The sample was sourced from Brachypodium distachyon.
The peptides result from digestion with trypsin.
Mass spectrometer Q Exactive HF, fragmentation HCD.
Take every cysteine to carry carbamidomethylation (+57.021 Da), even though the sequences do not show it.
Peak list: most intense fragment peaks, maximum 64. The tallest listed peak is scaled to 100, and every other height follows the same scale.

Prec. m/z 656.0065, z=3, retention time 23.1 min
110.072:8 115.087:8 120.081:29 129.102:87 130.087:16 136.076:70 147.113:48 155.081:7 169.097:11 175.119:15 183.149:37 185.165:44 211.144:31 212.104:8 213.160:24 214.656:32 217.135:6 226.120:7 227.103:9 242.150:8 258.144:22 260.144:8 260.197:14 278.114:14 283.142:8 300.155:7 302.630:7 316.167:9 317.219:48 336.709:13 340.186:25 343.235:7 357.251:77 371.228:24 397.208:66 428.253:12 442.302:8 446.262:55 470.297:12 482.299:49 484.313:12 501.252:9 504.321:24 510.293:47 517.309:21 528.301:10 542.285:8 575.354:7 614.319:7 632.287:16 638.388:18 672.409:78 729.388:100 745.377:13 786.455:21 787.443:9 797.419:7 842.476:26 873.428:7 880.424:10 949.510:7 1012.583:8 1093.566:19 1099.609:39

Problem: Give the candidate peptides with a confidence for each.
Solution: {"MKGPSMLQGSYNPAFPLK": "almost certain, 99%"}

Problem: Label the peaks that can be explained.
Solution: Imm-F at 120.081, y1-H2O at 129.102, y1-NH3 at 130.087, Imm-Y at 136.076, y1 at 147.113, b2 at 260.144, y2 at 260.197, int NPA at 283.142, int PAF at 316.167, y6++ at 336.709, y3 at 357.251, b5 at 501.252, y4 at 504.321, y5 at 575.354, b6 at 632.287, y6 at 672.409, b7 at 745.377, y7 at 786.455, b8 at 873.428, y8 at 949.510, y10 at 1093.566

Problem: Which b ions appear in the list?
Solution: b2, b5, b6, b7 and b8.

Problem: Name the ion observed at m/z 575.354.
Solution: Identity of m/z 575.354: y5 - the last 5 residues (AFPLK), charge 1+.